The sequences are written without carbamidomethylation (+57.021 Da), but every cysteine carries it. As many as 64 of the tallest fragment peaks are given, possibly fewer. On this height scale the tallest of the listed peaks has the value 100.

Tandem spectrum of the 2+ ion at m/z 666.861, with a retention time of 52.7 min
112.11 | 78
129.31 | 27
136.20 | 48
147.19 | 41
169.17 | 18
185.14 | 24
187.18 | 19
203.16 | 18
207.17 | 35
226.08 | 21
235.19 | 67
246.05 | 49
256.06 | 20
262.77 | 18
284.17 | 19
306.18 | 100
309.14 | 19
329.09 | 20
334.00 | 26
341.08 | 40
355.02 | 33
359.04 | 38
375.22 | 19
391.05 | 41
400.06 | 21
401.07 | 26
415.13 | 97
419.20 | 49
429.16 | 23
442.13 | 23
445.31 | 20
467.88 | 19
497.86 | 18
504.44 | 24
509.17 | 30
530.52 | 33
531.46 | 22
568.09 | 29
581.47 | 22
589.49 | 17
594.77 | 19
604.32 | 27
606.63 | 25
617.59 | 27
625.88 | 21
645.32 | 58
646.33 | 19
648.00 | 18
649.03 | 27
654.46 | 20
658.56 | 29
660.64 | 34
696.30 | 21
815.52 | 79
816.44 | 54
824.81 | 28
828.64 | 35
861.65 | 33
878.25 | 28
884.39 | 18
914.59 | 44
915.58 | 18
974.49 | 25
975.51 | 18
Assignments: 147.19 y1 +K, 415.13 y4 +PGN, 645.32 y6 +TE, 815.52 y8 +GI, 914.59 y9 +V, 235.19 b2 +YA, 306.18 b3 +A, 419.20 b4 +L, 207.17 a2, 646.33 y6 isotope, 816.44 y8 isotope, 915.58 y9 isotope
Top candidate: YAALVGITEPGNK (prob. 99%)
Molecular formula: C60H97N15O19
Share of listed intensity explained: 32%
Observed mass: 1331.707 Da

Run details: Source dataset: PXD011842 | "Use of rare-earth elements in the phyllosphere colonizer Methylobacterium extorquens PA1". The origin of the sample is Methylorubrum extorquens PA1. Conditions of this sample: strain: PA1; material: bacterial cells. Protease for the digest: trypsin. The peptide ions were fragmented by HCD; the mass spectrometer was Orbitrap Fusion. The fragment scans are low resolution (about ±0.5 m/z).